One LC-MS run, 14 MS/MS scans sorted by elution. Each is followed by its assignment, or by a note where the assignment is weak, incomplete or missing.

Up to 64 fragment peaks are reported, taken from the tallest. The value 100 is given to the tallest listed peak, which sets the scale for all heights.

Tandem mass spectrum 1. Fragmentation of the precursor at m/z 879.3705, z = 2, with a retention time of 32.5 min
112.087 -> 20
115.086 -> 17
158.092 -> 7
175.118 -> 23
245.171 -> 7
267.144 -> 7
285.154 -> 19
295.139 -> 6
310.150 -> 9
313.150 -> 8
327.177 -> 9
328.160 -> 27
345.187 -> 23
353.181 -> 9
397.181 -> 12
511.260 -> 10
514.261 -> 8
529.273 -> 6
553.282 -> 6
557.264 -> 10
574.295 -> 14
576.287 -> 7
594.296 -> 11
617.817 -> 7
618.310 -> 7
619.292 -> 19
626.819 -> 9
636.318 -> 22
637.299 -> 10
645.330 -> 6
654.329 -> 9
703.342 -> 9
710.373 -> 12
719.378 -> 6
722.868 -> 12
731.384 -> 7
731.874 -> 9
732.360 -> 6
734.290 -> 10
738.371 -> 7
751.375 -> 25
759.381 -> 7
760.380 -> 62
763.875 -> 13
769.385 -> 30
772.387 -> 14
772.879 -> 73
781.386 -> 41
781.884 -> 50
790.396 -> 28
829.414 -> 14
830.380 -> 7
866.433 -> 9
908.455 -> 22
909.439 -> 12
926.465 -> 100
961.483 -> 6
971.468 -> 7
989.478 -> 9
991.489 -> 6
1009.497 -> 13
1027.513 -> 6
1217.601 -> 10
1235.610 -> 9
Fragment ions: nothing assigned
Likeliest peptide: unknown
Observed mass: 1756.726 Da

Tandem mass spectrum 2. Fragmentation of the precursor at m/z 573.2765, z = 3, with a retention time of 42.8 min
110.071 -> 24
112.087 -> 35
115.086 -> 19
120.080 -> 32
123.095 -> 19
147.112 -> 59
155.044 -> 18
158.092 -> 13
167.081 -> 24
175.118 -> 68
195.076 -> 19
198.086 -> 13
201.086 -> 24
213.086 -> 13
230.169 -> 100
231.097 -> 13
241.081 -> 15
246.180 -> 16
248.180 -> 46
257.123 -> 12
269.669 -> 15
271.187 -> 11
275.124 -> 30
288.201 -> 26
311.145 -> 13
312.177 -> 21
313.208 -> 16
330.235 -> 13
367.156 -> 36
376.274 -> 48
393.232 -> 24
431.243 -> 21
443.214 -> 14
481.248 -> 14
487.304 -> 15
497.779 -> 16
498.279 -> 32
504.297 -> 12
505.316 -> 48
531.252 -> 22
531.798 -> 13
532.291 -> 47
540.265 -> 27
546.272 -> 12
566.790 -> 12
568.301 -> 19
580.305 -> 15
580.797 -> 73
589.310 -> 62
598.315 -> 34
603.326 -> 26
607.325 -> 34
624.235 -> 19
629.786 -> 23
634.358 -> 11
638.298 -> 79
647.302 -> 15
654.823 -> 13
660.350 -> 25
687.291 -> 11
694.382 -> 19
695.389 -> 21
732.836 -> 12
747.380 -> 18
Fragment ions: nothing assigned
Likeliest peptide: not identified
Observed mass: 1716.808 Da

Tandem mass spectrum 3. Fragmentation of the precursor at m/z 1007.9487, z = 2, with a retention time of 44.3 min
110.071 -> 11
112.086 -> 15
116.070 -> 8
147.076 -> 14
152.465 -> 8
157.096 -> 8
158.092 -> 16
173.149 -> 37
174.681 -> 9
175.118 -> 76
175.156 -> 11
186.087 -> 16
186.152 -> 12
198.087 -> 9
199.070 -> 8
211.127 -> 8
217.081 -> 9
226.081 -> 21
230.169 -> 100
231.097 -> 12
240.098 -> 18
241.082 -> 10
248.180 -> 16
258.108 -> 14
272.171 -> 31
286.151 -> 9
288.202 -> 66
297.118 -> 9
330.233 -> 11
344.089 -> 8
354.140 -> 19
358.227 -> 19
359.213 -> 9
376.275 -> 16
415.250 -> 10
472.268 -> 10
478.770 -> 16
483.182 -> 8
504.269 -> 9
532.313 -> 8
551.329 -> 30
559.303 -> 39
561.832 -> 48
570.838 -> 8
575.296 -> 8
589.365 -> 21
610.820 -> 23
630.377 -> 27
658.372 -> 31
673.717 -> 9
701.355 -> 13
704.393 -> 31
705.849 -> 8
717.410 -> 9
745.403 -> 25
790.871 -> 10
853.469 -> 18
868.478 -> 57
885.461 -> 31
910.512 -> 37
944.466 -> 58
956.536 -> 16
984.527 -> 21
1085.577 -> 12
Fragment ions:
147.076  y1
415.250  b2
472.268  b3
559.303  b4
658.372  b5
745.403  b6
258.108  y2-H2O
885.461  b8-H3PO4
984.527  b9-H3PO4
1085.577  b10-H3PO4
630.377  a5
717.410  a6
230.169  cleaved tag
Likeliest peptide: [+229.1629]-GQGSVSAS[+79.9663]VTEGQQNEQ, probability 0.75; alternatively [+229.1629]-GQGSVSASVT[+79.9663]EGQQNEQ, probability 0.15
The peaks do not settle the modification site.
Observed mass: 2013.883 Da

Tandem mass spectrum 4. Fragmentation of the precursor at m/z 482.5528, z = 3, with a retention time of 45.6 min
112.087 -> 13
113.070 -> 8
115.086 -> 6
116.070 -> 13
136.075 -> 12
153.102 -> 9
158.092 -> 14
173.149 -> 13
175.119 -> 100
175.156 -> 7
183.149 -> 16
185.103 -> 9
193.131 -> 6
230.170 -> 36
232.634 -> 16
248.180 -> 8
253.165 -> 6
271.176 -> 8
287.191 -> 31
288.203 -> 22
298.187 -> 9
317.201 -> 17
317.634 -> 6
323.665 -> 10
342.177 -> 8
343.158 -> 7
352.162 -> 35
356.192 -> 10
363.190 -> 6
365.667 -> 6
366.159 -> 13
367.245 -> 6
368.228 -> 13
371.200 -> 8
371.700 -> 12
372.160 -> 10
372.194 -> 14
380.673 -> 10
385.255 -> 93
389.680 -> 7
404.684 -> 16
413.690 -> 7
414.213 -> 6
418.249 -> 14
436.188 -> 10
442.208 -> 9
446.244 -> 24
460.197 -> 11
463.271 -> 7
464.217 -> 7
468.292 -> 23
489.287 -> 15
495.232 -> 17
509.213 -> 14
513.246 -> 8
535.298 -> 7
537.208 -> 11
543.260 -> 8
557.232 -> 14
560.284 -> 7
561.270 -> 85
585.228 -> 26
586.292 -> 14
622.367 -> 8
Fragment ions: nothing assigned
Likeliest peptide: no reliable match
Observed mass: 1444.637 Da

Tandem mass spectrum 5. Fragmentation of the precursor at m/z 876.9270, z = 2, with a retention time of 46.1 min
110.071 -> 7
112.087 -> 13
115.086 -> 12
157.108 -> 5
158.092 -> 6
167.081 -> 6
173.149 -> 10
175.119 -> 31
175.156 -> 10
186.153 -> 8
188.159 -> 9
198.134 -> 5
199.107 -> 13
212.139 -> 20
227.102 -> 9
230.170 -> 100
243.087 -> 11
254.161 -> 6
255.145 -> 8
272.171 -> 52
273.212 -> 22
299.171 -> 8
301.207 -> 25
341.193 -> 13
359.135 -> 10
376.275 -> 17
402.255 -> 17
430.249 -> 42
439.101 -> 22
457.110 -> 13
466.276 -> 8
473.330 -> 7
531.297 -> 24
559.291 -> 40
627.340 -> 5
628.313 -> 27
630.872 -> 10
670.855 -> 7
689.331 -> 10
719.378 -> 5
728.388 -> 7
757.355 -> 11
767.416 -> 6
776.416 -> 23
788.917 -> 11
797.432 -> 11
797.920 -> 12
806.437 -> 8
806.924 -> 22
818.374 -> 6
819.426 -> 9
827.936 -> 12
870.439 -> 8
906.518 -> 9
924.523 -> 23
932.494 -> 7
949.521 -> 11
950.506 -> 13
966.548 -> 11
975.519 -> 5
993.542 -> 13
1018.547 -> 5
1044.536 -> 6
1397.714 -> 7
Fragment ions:
175.119  y1
402.255  y3
531.297  y4
301.207  b1
157.108  y1-H2O
158.092  y1-NH3
273.212  a1
827.936  precursor-H3PO4^2
112.087  imm. R-NH3
230.170  cleaved tag
Likeliest peptide: [+229.1629]-AS[+79.9663]VAAQQQEEARR, probability 0.45; alternatively [+229.1629]-AELEGAGERGS[+79.9663]GGPR as its M+1 isotope, probability 0.05
More than one sequence is compatible with the scan.
Observed mass: 1751.839 Da

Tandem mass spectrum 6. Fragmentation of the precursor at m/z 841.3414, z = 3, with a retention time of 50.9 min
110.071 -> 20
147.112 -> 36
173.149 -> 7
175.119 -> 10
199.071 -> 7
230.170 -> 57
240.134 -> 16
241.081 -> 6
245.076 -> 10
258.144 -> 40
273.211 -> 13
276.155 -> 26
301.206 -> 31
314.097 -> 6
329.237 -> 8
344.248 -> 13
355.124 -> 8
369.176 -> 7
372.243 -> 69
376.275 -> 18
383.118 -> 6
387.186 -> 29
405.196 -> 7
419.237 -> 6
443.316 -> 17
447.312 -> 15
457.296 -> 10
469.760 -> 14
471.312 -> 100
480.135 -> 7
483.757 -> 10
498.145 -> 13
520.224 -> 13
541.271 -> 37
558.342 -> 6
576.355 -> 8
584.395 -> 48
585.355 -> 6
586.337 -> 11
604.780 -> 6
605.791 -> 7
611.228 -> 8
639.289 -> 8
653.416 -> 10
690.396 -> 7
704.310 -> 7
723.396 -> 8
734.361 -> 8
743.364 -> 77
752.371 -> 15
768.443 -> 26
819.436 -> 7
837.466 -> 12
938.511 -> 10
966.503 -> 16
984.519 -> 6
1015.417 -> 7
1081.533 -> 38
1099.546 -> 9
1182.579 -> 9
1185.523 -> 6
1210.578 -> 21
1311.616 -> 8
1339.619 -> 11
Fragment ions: nothing assigned
Likeliest peptide: no peptide assigned
Observed mass: 2521.002 Da

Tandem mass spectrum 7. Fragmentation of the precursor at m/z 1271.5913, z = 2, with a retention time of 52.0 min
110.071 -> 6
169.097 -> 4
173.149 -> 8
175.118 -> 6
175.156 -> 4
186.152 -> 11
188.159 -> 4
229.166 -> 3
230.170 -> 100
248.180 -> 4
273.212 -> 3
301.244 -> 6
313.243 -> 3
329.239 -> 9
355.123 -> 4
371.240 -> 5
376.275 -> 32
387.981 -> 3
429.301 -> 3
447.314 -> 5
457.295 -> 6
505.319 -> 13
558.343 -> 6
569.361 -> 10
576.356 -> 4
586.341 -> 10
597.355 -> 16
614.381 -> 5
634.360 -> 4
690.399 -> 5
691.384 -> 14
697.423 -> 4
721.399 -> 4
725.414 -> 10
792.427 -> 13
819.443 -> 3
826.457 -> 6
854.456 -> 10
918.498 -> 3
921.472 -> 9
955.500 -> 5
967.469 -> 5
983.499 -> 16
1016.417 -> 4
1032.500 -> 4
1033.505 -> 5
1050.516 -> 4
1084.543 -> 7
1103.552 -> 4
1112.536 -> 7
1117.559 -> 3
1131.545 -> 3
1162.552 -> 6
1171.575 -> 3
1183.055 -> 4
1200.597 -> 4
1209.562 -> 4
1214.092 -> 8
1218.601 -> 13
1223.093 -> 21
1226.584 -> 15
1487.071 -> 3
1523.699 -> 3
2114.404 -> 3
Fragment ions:
376.275  y1
505.319  y2
634.360  y3
691.384  y4
792.427  y5
921.472  y6
1050.516  y7
1218.601  y9
1032.500  y7-H2O
1103.552  y8-H2O
1200.597  y9-H2O
597.355  b3-H3PO4
725.414  b4-H3PO4
854.456  b5-H3PO4
983.499  b6-H3PO4
1112.536  b7-H3PO4
1226.584  b8-H3PO4
614.381  internal-QK[+229.1629]Q
230.170  cleaved tag
1033.505  y7-H2O+i
Likeliest peptide: [+42.0106]-S[+79.9663]QK[+229.1629]QEEENPAEETGEEK[+229.1629], probability 0.90
Molecular formula: C96[13C]8H167N24[15N]2O45P
Theoretical neutral mass: 2541.1525 Da
Observed mass: 2541.168 Da
Order not fixed by the main ion series: S1-N8, P9-A10

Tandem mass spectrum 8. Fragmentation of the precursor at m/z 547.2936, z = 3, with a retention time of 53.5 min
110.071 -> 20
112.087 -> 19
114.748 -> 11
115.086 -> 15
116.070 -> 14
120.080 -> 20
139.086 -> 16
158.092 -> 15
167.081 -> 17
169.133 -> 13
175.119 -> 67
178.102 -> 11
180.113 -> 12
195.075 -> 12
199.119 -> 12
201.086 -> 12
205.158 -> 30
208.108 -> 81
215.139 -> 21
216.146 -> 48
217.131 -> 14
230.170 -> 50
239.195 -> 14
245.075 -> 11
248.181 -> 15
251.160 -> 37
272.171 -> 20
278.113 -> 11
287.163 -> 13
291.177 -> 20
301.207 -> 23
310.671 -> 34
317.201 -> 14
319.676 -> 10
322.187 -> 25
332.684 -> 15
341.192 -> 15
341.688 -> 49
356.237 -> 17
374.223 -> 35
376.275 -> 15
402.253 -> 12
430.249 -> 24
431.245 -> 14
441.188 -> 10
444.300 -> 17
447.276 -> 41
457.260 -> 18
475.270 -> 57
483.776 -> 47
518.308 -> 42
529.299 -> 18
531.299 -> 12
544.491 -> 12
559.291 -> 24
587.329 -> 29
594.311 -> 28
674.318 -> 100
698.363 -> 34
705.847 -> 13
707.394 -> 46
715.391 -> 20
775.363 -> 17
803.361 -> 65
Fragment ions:
175.119  y1
272.171  y2
310.671  y6^2
317.201  b1
374.223  b2
431.245  b3
158.092  y1-NH3
110.071  imm. H
112.087  imm. R-NH3
120.080  imm. F
230.170  cleaved tag
Likeliest peptide: [+229.1629]-SGGARGSFAPGHGPR, probability 0.60
Observed mass: 1638.859 Da

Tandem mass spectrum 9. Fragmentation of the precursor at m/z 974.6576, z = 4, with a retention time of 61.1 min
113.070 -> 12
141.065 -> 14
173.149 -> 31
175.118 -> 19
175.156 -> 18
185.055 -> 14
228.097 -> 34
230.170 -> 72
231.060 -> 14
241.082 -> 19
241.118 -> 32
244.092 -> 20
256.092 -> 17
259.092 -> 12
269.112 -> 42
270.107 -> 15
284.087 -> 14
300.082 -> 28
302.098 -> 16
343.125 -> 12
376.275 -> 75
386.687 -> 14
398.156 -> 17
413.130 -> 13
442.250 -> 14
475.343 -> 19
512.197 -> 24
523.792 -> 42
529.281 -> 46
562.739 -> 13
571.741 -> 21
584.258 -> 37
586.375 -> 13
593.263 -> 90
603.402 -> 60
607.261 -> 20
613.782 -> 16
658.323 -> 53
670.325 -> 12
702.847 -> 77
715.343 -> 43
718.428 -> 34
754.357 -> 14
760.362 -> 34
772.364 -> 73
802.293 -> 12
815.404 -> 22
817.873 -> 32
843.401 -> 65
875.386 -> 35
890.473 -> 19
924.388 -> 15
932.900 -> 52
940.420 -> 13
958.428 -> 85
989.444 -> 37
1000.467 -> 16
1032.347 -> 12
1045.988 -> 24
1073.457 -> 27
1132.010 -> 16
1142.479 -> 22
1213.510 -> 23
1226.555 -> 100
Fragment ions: nothing assigned
Likeliest peptide: unknown
Observed mass: 3894.601 Da

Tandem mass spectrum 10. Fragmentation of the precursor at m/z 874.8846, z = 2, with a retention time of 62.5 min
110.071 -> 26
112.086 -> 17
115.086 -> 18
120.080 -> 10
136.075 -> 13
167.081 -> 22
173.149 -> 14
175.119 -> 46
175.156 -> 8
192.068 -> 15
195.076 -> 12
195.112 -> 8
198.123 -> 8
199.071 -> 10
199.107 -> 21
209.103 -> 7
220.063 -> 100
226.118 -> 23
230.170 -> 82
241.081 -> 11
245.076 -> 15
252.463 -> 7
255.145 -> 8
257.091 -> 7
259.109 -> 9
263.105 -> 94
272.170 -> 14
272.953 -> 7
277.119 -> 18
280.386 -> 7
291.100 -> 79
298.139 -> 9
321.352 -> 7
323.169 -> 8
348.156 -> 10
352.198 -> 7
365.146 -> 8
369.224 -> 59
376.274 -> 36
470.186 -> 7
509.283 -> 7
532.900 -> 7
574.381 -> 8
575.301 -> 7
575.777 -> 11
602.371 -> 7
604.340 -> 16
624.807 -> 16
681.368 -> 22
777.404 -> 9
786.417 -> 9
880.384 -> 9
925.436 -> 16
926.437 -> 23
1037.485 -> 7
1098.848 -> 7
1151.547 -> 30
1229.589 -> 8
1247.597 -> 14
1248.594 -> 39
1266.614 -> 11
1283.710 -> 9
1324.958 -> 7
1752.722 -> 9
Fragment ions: nothing assigned
Likeliest peptide: unassigned
Observed mass: 1747.755 Da

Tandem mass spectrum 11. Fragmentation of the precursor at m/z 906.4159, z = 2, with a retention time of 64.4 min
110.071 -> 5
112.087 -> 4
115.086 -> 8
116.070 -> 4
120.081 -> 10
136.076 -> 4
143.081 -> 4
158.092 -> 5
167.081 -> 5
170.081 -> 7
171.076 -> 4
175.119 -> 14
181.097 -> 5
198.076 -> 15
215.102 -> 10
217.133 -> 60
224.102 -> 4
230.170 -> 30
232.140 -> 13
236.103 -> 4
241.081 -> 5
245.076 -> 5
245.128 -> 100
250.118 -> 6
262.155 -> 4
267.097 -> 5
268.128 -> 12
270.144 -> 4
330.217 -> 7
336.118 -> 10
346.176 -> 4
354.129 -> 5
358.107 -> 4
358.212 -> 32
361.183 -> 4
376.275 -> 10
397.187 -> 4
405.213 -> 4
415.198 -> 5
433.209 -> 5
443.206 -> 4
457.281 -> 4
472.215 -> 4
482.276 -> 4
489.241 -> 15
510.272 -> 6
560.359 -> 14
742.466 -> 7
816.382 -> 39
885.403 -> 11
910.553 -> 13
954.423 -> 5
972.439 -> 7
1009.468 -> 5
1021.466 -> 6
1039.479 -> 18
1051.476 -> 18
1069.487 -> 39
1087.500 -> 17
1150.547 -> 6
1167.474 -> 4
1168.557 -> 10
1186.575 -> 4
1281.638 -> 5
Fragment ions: nothing assigned
Likeliest peptide: unassigned
Observed mass: 1810.817 Da

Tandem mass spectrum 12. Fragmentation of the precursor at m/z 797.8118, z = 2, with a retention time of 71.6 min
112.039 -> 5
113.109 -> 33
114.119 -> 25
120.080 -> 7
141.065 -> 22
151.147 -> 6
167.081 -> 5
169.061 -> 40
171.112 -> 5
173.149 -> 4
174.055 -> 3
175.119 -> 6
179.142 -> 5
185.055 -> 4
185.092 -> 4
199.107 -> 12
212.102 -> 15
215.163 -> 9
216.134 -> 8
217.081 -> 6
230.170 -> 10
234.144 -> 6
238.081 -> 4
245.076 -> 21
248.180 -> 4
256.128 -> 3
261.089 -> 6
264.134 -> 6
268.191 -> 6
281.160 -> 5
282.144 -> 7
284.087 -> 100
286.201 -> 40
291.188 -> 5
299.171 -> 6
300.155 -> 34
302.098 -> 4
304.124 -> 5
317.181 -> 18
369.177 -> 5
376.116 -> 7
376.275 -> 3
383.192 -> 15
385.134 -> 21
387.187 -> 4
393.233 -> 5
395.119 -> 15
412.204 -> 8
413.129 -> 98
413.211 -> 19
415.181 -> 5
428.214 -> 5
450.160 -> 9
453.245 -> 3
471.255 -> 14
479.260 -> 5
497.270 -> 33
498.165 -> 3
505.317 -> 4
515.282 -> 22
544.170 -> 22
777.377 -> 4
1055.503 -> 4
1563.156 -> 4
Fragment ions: nothing assigned
Likeliest peptide: no confident match
Observed mass: 1593.609 Da

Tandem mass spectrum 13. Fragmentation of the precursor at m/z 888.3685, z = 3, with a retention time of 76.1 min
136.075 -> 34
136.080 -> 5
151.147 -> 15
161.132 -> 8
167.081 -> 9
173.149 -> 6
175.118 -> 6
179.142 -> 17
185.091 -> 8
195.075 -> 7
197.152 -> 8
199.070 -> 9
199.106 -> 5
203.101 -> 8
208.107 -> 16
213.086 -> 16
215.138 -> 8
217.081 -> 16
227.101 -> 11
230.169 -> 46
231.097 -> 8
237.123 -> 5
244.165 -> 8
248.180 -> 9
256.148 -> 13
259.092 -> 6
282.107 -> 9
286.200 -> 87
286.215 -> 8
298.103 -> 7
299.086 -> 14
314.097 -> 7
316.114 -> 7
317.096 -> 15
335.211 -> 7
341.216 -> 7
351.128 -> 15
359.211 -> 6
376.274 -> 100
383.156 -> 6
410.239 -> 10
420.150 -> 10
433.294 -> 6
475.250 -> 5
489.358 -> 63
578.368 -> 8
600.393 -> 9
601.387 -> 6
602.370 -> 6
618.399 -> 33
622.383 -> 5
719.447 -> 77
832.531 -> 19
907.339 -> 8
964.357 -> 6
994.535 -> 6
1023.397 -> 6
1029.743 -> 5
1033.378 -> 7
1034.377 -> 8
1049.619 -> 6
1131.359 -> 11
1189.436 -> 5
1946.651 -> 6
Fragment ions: nothing assigned
Likeliest peptide: no peptide assigned
Observed mass: 2662.084 Da

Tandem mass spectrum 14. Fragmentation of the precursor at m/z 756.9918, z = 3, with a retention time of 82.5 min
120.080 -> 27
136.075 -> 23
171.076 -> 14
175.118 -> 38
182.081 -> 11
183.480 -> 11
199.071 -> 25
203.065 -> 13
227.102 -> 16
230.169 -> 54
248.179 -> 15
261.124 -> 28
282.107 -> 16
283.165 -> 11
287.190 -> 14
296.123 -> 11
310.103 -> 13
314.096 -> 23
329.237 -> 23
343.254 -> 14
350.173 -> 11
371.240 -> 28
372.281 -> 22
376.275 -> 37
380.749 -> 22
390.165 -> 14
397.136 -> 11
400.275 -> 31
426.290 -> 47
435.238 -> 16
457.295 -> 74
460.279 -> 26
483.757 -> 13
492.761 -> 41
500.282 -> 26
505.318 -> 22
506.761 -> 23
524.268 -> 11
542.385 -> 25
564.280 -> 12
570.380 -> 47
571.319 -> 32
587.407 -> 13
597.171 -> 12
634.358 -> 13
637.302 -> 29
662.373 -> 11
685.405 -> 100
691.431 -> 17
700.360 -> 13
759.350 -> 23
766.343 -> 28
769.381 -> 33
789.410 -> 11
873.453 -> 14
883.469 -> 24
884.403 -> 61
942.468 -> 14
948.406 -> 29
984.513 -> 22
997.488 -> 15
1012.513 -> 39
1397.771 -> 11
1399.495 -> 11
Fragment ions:
175.118  y1
435.238  y3
564.280  y4
287.190  b1
400.275  b2
457.295  b3
570.380  b4
685.405  b5
371.240  y3-CH4SO
500.282  y4-CH4SO
571.319  y5-CH4SO
700.360  y6-CH4SO
948.406  y8-H3PO4
883.469  b7-H3PO4
1012.513  b8-H3PO4
372.281  a2
542.385  a4
230.169  cleaved tag
Likeliest peptide: [+229.1629]-GIGLDES[+79.9663]ELDS[+79.9663]EAELM[+15.9949]R, probability 0.98
Molecular formula: C84[13C]4H148N21[15N]O41P2S
Theoretical neutral mass: 2267.9473 Da
Observed mass: 2267.954 Da
Order not fixed by the main ion series: E6-A13, L15-M16

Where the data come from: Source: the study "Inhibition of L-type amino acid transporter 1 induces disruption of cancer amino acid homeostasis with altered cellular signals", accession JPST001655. organism=Homo sapiens. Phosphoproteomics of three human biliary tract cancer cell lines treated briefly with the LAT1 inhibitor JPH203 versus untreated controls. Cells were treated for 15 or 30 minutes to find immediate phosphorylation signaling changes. The sample: material: biliary tract cancer cells; strain: KKU-100; time: 15 min; extract: Fe(III)-IMAC phosphopeptide enrichment. Proteins were digested with trypsin. Which instrument? Q Exactive.